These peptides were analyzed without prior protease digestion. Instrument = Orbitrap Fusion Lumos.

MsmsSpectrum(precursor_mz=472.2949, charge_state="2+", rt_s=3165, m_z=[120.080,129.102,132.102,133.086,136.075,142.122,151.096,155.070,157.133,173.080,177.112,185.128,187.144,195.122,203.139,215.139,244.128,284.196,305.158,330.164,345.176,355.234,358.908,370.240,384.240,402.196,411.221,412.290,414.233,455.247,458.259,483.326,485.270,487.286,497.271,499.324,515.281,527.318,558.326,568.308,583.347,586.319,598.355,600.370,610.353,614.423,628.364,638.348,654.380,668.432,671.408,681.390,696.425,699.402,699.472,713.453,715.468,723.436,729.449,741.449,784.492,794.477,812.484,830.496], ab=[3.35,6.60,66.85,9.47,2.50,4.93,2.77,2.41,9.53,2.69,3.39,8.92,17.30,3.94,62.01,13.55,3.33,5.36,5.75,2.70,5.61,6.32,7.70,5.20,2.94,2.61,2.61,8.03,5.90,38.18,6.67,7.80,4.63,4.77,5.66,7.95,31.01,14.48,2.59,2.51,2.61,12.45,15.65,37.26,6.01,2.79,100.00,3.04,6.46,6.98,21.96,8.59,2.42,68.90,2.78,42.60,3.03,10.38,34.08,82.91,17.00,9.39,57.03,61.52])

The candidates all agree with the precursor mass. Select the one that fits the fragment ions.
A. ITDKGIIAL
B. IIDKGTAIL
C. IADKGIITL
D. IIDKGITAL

The answer is A, ITDKGIIAL.

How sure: 99%
Marked peaks: 132.102 is y1+, 185.128 is y2-H2O+, 187.144 is a2+, 203.139 is y2+, 215.139 is b2+, 244.128 is int(DK), 284.196 is int(GII), 330.164 is b3+, 345.176 is int(TDK), 355.234 is int(GIIA), 402.196 is int(TDKG), 412.290 is int(KGII), 414.233 is int(DKGI), 458.259 is b4+, 487.286 is a5+, 497.271 is b5-H2O+, 515.281 is b5+, 600.370 is a6+, 610.353 is b6-H2O+, 614.423 is y6+, 628.364 is b6+, 713.453 is a7+, 723.436 is b7-H2O+, 729.449 is y7+, 741.449 is b7+, 784.492 is a8+, 794.477 is b8-H2O+, 812.484 is b8+, 830.496 is y8+